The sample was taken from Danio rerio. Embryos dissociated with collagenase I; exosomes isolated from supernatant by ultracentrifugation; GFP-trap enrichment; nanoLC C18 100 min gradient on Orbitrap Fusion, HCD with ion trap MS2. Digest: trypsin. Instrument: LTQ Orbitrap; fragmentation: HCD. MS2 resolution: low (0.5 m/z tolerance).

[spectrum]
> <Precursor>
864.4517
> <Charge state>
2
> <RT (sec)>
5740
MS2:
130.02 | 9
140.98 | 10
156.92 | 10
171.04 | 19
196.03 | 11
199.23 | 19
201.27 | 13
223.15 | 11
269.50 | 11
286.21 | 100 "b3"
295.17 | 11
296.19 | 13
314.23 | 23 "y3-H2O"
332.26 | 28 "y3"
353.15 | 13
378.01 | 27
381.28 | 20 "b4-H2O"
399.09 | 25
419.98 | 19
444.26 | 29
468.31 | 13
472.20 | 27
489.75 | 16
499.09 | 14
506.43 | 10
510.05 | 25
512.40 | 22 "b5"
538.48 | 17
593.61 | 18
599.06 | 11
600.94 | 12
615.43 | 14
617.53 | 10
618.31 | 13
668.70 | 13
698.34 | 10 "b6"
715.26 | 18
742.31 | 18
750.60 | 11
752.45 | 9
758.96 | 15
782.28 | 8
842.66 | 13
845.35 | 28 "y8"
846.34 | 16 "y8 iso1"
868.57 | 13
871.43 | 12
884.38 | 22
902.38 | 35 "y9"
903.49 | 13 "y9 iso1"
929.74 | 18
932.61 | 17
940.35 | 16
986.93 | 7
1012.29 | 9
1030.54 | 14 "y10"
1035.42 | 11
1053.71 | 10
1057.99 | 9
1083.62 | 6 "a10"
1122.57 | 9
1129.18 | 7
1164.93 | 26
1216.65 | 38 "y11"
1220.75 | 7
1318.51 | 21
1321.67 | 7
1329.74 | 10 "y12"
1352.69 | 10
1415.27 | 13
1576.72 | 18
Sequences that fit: {"DGLILWQGVELGDQGK": 0.99}
PTMs: none
Formula: C77H122N20O25
Theoretical neutral mass: 1726.8890 Da
Precursor error: -0.1 ppm
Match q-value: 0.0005
Protein match: Basement membrane-specific heparan sulfate proteoglycan core protein isoform X9 (hspg2, A0A8M9PTK3)
Protein positions: 3534-3549
Order not shown by the fragments: D1-L3, V9-D13, Q14-K16